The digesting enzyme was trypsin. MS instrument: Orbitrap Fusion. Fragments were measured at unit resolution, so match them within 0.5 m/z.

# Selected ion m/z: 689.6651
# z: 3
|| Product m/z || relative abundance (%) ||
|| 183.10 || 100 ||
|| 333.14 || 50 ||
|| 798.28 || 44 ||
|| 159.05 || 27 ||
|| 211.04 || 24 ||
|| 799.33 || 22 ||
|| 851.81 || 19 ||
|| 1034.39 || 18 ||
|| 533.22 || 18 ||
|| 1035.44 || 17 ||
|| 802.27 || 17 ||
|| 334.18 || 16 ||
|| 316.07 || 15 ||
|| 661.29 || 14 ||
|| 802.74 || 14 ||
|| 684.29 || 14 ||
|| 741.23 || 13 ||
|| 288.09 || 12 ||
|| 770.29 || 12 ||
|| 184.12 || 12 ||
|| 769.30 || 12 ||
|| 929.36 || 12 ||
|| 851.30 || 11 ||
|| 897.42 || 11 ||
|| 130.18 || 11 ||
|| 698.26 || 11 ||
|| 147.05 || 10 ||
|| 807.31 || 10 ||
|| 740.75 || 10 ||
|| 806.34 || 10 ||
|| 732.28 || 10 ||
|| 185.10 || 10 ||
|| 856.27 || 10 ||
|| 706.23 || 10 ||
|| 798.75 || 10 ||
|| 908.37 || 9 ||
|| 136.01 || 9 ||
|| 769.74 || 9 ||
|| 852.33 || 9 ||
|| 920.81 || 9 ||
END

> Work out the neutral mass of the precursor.
That works out to 2065.973 Da: (m/z − 1.00728) × 3.

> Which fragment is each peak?
147.05 → y1
159.05 → immonium W
183.10 → a2
211.04 → b2
316.07 → y2-17
333.14 → y2
533.22 → y4
661.29 → y5
740.75 → y13^2
798.75 → y14^2
802.27 → b15-18^2
897.42 → y7
929.36 → y16^2
1034.39 → y8

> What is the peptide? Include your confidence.
1) PIFNDNGSGMHVHQSIWK [secure, 99%]